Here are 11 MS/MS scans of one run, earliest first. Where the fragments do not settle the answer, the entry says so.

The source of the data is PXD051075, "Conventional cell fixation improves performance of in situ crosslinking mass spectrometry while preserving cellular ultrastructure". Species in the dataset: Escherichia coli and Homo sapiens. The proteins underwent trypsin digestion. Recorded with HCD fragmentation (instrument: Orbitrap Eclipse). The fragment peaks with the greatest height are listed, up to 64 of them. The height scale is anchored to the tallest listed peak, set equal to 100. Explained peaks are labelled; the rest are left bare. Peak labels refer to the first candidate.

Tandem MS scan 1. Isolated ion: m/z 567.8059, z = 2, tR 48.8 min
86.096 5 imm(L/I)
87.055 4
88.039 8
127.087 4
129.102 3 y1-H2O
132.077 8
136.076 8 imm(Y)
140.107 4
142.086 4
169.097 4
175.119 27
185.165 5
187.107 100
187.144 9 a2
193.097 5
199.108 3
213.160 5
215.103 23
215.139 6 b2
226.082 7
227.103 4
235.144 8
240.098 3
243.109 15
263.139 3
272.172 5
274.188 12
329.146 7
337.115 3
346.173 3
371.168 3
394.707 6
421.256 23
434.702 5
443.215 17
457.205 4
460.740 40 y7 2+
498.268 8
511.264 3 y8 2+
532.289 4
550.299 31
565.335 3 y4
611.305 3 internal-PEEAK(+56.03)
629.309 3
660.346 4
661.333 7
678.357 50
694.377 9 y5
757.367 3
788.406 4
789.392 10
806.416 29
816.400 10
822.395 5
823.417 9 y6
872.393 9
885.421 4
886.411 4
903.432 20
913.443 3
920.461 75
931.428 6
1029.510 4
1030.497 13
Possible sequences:
  ITPEEAK(+56.03)YK, 0.50
  ITPEEAKYK(+56.03), 0.20
The peaks do not settle the modification site.

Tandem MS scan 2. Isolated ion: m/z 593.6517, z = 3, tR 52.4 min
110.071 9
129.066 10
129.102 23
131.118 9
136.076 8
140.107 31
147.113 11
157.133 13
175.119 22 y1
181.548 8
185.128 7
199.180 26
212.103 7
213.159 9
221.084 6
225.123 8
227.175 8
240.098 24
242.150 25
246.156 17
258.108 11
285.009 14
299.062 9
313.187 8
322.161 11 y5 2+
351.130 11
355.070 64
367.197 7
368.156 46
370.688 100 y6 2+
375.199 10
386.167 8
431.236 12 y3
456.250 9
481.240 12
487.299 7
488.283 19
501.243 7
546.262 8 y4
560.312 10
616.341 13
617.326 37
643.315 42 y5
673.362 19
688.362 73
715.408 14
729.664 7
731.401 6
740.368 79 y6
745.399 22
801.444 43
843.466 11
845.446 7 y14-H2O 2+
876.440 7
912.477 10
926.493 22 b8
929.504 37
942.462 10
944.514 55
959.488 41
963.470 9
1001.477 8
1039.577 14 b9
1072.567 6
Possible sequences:
  AKIQDK(+56.03)EGIPPDQQR, 0.65
  AK(+56.03)IQDKEGIPPDQQR, 0.25
The peaks do not settle the modification site.

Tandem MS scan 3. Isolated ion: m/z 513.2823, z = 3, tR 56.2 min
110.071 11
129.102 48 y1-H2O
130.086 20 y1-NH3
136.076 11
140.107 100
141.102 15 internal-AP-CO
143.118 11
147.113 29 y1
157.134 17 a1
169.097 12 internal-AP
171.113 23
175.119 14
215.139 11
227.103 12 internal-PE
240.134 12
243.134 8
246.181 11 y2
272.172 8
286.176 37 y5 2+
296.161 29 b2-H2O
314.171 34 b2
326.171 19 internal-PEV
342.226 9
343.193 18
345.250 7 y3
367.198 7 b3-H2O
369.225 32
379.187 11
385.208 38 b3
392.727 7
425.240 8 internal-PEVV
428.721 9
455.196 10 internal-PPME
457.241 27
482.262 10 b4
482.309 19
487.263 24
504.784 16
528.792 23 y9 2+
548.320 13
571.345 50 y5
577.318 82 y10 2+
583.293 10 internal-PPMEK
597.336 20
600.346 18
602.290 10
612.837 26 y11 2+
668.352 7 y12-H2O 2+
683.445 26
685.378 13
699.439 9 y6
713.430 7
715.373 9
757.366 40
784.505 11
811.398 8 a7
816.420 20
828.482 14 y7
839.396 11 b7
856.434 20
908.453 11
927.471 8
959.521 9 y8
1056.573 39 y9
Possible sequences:
  (+56.03)-KEAPPMEKPEVVK, 0.55
  K(+56.03)EAPPMEKPEVVK, 0.30
The peaks do not settle the modification site.

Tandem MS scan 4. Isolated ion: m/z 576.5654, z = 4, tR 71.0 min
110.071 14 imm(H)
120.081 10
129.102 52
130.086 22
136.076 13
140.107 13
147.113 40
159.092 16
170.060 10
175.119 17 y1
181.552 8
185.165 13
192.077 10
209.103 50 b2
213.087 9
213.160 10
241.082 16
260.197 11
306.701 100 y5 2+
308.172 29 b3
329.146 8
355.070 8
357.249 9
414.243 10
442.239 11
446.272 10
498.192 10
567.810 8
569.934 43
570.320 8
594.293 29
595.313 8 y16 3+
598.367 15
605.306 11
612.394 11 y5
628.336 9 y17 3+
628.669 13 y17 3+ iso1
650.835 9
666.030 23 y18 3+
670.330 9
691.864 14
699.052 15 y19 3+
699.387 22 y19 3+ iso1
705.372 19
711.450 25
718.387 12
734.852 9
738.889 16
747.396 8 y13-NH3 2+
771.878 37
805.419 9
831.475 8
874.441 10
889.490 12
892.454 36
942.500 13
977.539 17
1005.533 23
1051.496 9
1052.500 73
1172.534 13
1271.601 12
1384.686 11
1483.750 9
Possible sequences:
  AHVIVMAATNRPN(+0.98)SIDPALRR, 0.55
  AHVIVMAATN(+0.98)RPNSIDPALRR, 0.25
The peaks do not settle the modification site.

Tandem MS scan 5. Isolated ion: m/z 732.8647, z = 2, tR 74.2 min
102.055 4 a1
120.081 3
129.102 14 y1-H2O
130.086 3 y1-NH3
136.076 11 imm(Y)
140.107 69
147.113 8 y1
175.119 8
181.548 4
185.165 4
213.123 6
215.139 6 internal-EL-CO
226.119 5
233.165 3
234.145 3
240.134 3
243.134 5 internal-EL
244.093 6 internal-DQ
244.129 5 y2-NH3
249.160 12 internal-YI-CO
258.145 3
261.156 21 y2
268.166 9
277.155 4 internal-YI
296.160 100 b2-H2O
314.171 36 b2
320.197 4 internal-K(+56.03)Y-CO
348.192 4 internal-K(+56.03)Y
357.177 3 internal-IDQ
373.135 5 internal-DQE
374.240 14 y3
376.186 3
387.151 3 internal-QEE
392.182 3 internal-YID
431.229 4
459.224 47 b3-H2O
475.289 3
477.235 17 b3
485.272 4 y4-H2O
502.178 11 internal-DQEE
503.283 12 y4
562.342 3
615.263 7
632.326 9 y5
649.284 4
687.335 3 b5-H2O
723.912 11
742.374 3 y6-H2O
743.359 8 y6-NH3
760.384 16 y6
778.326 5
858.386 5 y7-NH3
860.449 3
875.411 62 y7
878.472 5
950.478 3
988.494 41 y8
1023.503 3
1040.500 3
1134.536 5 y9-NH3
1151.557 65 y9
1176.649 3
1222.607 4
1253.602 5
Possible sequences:
  EK(+56.03)YIDQEELNK, 0.90
Molecular formula: C64H101N15O24 | Bond coverage: 9 of 10

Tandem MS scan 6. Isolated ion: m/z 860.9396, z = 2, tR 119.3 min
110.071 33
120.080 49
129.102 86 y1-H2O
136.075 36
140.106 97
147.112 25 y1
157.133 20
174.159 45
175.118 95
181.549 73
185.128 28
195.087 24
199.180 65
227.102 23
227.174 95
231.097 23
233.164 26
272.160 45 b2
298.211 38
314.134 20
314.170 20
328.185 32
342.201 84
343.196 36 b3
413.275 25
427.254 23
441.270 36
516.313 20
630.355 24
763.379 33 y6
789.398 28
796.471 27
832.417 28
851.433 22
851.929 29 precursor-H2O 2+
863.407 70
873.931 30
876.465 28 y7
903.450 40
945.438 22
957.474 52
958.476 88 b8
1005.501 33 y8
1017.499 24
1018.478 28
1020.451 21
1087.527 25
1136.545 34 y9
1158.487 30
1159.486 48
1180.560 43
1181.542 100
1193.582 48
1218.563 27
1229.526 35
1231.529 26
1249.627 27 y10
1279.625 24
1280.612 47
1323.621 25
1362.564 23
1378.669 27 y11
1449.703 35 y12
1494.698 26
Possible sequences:
  SK(+56.03)AELMEISEDK(+56.03)TK, 0.90
Molecular formula: C73H125N17O28S | Bond coverage: 8 of 13

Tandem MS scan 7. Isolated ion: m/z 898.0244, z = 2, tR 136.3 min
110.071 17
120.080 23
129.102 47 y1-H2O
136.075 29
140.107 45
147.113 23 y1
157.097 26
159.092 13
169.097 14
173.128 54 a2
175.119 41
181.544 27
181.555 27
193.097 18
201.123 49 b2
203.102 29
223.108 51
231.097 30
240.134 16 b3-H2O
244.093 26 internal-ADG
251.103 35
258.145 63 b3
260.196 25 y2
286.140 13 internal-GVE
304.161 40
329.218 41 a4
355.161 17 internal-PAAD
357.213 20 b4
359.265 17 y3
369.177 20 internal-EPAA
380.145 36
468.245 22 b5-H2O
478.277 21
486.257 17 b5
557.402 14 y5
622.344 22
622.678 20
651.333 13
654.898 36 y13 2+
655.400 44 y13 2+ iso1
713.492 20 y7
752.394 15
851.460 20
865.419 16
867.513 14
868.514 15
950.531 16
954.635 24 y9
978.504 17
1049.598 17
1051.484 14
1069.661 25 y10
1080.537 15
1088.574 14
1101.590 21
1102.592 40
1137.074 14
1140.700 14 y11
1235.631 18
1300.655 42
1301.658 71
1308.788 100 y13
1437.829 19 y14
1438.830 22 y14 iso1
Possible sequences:
  TVGVEPAADGK(+56.03)GVVVVIK via the M+1 peak, 0.90
Molecular formula: C81H140N20O25 | Bond coverage: 12 of 17

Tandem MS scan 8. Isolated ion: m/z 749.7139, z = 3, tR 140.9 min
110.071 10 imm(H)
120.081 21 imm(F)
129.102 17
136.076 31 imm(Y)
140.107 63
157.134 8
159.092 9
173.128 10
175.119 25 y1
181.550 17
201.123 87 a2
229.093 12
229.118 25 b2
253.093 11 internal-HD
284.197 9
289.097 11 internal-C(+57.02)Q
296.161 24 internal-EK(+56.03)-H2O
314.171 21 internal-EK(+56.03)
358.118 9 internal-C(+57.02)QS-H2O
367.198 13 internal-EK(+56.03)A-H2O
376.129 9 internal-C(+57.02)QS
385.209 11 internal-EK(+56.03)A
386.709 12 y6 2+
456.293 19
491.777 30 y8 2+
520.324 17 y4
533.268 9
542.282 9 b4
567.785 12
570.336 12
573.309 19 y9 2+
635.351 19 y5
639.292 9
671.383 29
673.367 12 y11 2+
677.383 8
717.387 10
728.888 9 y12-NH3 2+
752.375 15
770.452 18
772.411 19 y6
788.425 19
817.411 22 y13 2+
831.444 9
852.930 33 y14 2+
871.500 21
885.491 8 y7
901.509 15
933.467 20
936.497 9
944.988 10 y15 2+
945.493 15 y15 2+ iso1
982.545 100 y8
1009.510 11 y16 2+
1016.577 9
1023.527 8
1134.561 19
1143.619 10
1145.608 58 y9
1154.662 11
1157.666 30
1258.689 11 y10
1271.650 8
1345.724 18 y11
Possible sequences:
  DIEK(+56.03)AC(+57.02)QSIYPLHDVFVR via the M+1 peak, 0.90
Molecular formula: C101H156N26O30S | Bond coverage: 13 of 17

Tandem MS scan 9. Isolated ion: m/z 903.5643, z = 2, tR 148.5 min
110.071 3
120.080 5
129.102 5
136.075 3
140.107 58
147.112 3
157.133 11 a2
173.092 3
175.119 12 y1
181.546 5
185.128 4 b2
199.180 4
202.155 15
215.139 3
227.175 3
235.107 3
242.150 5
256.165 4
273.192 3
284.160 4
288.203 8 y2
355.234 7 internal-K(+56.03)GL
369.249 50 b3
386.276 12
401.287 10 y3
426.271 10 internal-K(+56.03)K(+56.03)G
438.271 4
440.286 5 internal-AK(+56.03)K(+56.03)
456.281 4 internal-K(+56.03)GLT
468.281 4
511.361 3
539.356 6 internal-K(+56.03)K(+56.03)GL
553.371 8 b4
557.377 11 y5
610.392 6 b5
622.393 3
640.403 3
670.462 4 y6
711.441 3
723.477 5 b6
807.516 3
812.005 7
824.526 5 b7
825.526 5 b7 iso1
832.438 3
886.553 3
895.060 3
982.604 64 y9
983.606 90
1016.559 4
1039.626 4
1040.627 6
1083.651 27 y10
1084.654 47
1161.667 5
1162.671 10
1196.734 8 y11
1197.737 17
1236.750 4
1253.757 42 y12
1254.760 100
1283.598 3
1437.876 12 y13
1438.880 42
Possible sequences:
  LAK(+56.03)K(+56.03)GLTPSQIGVILR, 0.90
Molecular formula: C83H148N22O22 | Bond coverage: 11 of 15

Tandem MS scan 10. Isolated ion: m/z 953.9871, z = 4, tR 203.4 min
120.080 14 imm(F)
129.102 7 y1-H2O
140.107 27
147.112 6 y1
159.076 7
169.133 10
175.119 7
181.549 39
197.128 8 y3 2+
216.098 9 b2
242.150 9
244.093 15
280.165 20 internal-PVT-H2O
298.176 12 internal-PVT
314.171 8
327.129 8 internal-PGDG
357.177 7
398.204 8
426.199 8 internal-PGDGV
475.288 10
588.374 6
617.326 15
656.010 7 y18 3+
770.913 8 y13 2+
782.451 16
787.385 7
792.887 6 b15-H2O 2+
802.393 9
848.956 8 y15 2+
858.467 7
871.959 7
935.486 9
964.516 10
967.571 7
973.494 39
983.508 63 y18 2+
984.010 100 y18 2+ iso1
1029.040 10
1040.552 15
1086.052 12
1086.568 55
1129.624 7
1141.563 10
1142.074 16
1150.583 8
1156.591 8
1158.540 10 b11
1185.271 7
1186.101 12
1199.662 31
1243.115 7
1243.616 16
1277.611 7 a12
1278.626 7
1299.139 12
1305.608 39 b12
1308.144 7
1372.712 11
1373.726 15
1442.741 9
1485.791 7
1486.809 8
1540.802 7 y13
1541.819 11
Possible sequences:
  SQAEDVRVEGSFPVTMLPGDGVGPELMHAVK(+56.03)EVFK via the M+1 peak, 0.35
  SQAEDVRVEGSFPVTMLPGDGVGPELMHAVKEVFK(+56.03) via the M+1 peak, 0.05
The peaks do not settle the modification site.

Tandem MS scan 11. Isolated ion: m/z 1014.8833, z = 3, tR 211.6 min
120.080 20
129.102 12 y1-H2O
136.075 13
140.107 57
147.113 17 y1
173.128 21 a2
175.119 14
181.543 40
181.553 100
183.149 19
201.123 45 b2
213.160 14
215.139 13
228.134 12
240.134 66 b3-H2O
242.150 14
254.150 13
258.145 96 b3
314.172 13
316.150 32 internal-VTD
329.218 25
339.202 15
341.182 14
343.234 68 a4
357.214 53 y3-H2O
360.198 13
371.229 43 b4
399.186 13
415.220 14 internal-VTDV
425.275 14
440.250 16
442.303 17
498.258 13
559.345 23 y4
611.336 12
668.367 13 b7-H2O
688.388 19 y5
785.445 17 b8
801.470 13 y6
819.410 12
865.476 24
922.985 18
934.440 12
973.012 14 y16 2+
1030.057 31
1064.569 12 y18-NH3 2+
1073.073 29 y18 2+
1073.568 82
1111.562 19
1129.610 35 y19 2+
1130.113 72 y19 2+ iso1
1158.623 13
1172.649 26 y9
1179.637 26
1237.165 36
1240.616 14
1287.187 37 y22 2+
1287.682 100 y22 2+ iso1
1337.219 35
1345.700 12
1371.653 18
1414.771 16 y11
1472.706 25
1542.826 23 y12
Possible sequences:
  ISGLVTDVISLTDSVQELENKIEK(+56.03)VEK, 0.80